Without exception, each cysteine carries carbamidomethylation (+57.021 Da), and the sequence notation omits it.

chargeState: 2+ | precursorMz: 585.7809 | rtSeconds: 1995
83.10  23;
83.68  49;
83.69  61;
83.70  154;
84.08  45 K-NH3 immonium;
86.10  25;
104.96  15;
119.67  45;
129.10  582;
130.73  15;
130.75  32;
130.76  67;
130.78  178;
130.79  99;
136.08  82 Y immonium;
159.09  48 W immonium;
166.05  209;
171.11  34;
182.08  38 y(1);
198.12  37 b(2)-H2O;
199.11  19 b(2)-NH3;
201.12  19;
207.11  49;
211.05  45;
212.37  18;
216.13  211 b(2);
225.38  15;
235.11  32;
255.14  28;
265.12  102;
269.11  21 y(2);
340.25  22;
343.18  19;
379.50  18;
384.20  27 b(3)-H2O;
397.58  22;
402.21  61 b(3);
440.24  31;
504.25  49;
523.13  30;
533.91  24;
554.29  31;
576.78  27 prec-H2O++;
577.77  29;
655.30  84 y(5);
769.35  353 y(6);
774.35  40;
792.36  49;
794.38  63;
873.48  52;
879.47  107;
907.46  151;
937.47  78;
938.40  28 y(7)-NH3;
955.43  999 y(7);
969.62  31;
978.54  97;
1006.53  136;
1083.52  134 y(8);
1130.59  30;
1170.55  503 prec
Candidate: SKWNTRESY (0.99)
Mods: none
Molecular formula: C51H75N15O17
Calculated monoisotopic mass: 1169.5465 Da
Mass error: +0.6 ppm
Matched intensity: 47%
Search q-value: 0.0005
Protein match: Probable rRNA-processing protein EBP2 (EBNA1BP2, Q99848)
Residues: 257-265
Species: Homo sapiens
Stretches of unproven order: T5-E7
Probable co-eluting peptide: YASGRTTGIVM[Oxidation]/2 at m/z 586.29, with y(1) 166.05, b(2) 235.11, y(2) 265.12, b(8) 794.38, b(9) 907.46, y(9) 937.47, b(10) 1006.53

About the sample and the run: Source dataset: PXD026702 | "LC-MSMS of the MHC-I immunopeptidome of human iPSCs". Species of origin: Homo sapiens. No protease step here; the peptides were measured undigested. The data come from Q Exactive HF.